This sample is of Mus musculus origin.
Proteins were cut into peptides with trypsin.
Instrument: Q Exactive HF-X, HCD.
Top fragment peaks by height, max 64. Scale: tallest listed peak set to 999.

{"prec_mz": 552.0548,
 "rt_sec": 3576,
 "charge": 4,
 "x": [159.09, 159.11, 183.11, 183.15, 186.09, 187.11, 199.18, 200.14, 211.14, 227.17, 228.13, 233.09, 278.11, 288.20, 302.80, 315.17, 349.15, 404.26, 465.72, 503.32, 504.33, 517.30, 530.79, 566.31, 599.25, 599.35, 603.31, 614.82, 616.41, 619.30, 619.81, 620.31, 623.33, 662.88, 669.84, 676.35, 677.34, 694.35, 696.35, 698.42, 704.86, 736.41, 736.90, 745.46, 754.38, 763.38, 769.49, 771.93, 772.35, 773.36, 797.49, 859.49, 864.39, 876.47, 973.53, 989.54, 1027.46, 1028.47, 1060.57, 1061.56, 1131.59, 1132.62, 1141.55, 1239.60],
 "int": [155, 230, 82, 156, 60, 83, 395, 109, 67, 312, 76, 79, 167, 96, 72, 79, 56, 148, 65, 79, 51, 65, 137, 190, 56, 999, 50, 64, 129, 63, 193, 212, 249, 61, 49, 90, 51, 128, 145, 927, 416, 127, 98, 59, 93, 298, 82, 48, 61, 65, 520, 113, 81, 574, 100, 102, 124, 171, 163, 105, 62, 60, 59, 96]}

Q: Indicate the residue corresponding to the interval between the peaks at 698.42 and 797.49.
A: A difference of 99.07 is observed; it matches valine (V), residue mass 99.07.

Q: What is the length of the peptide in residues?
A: It has 19 residues.

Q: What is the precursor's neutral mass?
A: It comes to 2204.190 Da, via (m/z − 1.00728) × 4.

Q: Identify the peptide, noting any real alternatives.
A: TRIIDVVYNASNNELVRTK
How sure: 99%
Lower-ranked matches: nothing close

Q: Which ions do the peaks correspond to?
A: 186.09 (int NA) | 199.18 (int II-CO) | 227.17 (int II) | 278.11 (int YN) | 349.15 (int YNA) | 404.26 (y3) | 503.32 (y4) | 530.79 (y9^2) | 566.31 (y10^2) | 599.35 (b5) | 614.82 (y11-NH3^2) | 616.41 (y5) | 623.33 (y11^2) | 696.35 (y12-NH3^2) | 698.42 (b6) | 704.86 (y12^2) | 745.46 (y6) | 754.38 (y13^2) | 769.49 (a7) | 797.49 (b7) | 859.49 (y7) | 973.53 (y8) | 1060.57 (y9) | 1131.59 (y10)

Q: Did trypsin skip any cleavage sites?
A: The peptide has 2, after R2 and R17.

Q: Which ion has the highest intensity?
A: The peak at m/z 599.35 is assigned to b5, which represents the first 5 residues (TRIID), charge 1+.

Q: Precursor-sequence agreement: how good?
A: The calculated m/z is 552.0551, so the error is -0.6 ppm.